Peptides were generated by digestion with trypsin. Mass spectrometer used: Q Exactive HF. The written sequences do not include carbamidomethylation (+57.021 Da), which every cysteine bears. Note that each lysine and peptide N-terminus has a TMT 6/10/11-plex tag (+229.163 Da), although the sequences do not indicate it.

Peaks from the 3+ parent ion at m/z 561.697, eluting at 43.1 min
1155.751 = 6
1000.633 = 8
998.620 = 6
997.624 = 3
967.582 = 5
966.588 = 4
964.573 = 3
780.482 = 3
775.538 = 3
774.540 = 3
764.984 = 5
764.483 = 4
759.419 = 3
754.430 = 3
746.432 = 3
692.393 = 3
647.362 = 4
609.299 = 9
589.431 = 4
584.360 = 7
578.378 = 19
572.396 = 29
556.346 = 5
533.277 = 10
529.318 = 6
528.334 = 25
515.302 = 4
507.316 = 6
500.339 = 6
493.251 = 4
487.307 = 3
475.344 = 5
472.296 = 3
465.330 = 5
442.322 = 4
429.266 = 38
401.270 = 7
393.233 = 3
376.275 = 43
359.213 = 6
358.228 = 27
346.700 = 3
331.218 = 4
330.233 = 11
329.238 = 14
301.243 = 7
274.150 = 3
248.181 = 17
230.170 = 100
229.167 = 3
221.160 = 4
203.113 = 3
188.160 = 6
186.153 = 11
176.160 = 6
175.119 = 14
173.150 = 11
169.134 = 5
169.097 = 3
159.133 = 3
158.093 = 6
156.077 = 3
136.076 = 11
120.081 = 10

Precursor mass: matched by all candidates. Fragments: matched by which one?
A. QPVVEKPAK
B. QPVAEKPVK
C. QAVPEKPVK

C, namely QAVPEKPVK.

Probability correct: 0.99
Assignments: 230.170 = whole tag; 376.275 = y1+; 429.266 = b2+; 572.396 = y3+; 358.228 = b1+; 528.334 = b3+; 578.378 = y6++; 330.233 = a1+; 584.360 = int PEK; 401.270 = a2+; 1155.751 = y6+; 500.339 = a3+; 465.330 = y4++; 556.346 = b6++; 475.344 = y2+; 754.430 = b5+; 780.482 = int PEKPV